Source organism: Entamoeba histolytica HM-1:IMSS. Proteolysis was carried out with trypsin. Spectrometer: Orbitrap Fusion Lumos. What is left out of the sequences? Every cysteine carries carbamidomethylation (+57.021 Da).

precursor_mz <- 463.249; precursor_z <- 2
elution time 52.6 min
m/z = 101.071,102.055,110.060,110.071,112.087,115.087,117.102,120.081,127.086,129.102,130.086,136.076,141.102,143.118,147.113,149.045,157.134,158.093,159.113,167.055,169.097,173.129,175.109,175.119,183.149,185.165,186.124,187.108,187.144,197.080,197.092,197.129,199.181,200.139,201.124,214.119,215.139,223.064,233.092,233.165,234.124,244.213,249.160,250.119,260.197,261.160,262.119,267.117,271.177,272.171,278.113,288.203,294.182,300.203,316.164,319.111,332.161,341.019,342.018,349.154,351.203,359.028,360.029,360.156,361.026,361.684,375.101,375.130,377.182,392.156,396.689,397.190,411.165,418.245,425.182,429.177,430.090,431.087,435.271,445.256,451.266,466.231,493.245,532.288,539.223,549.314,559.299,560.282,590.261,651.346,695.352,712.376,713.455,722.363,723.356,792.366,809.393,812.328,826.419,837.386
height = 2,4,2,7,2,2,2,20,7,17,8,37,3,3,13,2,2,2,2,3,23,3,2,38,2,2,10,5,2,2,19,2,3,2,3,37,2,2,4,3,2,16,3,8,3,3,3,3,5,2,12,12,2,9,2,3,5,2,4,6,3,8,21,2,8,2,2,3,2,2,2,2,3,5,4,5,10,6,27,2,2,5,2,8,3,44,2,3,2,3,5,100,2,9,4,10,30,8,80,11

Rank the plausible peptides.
{"VNYNFIR": "99%"}

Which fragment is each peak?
{"y5": 712.376, "y6": 826.419, "y4": 549.314, "y1": 175.119, "Y immonium": 136.076, "b2": 214.119, "y6-NH3": 809.393, "y3": 435.271, "F immonium": 120.081, "b2-NH3": 197.092, "internal NY": 278.113, "y2": 288.203, "a2": 186.124, "internal NY-CO": 250.119, "y4-NH3": 532.288, "y2-NH3": 271.177, "y5-NH3": 695.352, "y3-NH3": 418.245, "internal YNF": 425.182, "internal NYNF": 539.223, "internal NF": 262.119, "internal FI-CO": 233.165, "internal FI": 261.160, "y1-NH3": 158.093, "internal NYN": 392.156, "b3": 377.182, "R-NH3 immonium": 112.087, "internal NF-CO": 234.124, "b3-NH3": 360.156}

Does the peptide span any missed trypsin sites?
Missed cleavages: none.

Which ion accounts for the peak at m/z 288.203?
The signal at m/z 288.203 corresponds to y2, namely the last 2 residues (IR), charge 1+.